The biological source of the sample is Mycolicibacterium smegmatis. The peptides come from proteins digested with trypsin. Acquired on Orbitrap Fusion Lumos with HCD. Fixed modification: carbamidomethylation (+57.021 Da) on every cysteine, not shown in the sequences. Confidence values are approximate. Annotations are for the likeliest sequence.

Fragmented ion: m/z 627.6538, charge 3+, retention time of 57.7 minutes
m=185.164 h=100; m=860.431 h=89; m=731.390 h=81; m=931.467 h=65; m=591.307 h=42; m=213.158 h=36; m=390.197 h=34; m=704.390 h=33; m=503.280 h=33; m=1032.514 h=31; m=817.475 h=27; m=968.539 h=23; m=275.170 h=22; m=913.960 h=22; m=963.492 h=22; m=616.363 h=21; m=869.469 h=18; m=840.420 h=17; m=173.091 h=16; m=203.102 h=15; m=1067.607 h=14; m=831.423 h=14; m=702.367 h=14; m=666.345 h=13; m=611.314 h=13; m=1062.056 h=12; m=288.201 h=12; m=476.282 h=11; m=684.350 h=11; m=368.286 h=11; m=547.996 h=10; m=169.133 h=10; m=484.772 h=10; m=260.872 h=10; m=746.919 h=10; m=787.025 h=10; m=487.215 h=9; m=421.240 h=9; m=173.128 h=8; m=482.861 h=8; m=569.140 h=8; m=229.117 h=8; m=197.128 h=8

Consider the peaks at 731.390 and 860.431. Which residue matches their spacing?
The gap is 129.041, which matches glutamate (E), residue mass 129.043.

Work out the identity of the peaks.
m/z 275.170: y3 +GAK
m/z 390.197: y4 +D
m/z 503.280: y5 +L
m/z 616.363: y6 +L
m/z 731.390: y7 +D
m/z 860.431: y8 +E
m/z 931.467: y9 +A
m/z 1032.514: y10 +T
m/z 213.158: b2 +LV
m/z 702.367: b7
m/z 684.350: b7-H2O
m/z 831.423: b8-H2O
m/z 185.164: a2
m/z 173.091: int TA
m/z 203.102: int TT
m/z 229.117: int DL

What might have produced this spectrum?
LVTTTDAFTAEDLLDGAK
Match probability: 99%

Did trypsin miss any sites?
No missed cleavages.

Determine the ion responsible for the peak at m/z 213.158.
Peak m/z 213.158 -> b2: the first 2 residues (LV), charge 1+.

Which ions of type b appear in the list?
b2 and b7.